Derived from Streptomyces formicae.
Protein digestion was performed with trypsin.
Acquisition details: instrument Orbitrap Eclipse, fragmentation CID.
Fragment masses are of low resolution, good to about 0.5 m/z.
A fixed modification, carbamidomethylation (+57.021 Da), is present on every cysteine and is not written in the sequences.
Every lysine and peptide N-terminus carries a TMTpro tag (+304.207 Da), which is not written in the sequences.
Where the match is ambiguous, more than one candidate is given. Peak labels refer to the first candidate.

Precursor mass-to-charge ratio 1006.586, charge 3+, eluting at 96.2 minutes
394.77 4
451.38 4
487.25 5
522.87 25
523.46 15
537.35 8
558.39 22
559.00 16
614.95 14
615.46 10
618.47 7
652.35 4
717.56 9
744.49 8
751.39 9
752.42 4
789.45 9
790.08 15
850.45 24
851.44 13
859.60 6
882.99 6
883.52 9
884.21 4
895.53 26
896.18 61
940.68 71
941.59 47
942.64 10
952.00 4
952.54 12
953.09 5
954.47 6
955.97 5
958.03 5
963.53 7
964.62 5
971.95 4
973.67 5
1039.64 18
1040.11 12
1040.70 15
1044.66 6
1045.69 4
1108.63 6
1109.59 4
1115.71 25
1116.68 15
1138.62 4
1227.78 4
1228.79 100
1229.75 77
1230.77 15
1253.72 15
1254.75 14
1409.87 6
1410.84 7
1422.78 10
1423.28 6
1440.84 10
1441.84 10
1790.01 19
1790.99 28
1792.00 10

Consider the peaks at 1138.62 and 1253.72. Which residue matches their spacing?
The separation is 115.10, consistent with aspartate (D) at residue mass 115.03.

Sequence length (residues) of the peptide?
Its length is 28 residues.

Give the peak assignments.
y7 744.49 | y10 1039.64 | y11 1138.62 | y12 1253.72 | y14 1409.87 | y16++ 789.45 | y18 1790.01 | y18++ 895.53 | y19++ 952.00 | b3 618.47 | b4 717.56 | b5++ 394.77 | b6 859.60 | b7 973.67 | b8 1044.66 | b8++ 522.87 | b9 1115.71 | b9++ 558.39 | b10 1228.79 | b10++ 614.95 | b12 1440.84 | b16++ 882.99 | y9 or b17++ 940.68 | b12-H2O or b27++ 1422.78 | b8 M+1 1045.69 | b9 M+1 1116.68 | b10 M+1 1229.75 | y12 M+1 1254.75 | b12 M+1 1441.84

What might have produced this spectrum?
VTLVAANAALPDPAGVDVVPVGTAVQLR, confident

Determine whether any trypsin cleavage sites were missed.
The peptide contains none.

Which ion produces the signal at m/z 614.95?
At m/z 614.95: b10++, corresponding to the first 10 residues (VTLVAANAAL), charge 2+.

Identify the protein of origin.
Coenzyme A biosynthesis bifunctional protein CoaBC (coaBC, A0A291Q443), residues 231 to 258.

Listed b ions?
b3, b4, b5, b6, b7, b8, b9, b10, b12 and b16.